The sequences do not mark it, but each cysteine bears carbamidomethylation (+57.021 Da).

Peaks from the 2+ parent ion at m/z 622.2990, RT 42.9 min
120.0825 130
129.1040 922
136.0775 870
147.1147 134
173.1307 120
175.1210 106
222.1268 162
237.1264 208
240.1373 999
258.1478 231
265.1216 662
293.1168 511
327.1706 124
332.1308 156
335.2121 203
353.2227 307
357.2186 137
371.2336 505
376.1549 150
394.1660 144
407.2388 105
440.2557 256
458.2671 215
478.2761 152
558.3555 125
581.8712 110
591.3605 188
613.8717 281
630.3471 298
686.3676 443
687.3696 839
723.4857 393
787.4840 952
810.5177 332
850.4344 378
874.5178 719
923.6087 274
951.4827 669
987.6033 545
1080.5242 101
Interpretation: YETYGPNLMR - 99%
Modifications: none | Monoisotopic mass: 1242.5703 Da | Precursor mass error: +10.6 ppm | Cleavages seen: 6 of 9 | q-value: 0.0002 | Protein: Proline--tRNA ligase (proS, A0AAW9JR97) | Protein positions: 86-95 | Protein's organism: Carnobacterium maltaromaticum | Order taken from the database: P6-M9
Interpreted peaks:
120.0825 130 none
129.1040 922 none
136.0775 870 imm Y
147.1147 134 none
173.1307 120 none
175.1210 106 y1
222.1268 162 none
237.1264 208 none
240.1373 999 none
258.1478 231 none
265.1216 662 a2
293.1168 511 b2
327.1706 124 none
332.1308 156 none
335.2121 203 none
353.2227 307 none
357.2186 137 none
371.2336 505 none
376.1549 150 b3-H2O
394.1660 144 b3
407.2388 105 none
440.2557 256 none
458.2671 215 none
478.2761 152 none
558.3555 125 none
581.8712 110 none
591.3605 188 none
613.8717 281 none
630.3471 298 y5
686.3676 443 none
687.3696 839 y6
723.4857 393 none
787.4840 952 none
810.5177 332 none
850.4344 378 y7
874.5178 719 none
923.6087 274 none
951.4827 669 y8
987.6033 545 none
1080.5242 101 y9
Likely co-fragmented peptide: EKLSPVLAM(+15.99)IK [z=2] - 147.1147 (y1); 258.1478 (b2); 371.2336 (b3); 407.2388 (y3); 458.2671 (b4); 478.2761 (y4); 591.3605 (y5); 787.4840 (y7); 874.5178 (y8); 987.6033 (y9)

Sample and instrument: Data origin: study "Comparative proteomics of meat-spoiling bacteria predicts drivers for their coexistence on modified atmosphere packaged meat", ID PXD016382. Sample details: material: bacterial cells; medium: meat simulation medium; time: exponential growth phase. The sample was digested using trypsin. For these measurements the instrument was Q Exactive HF-X and fragmentation was done by HCD.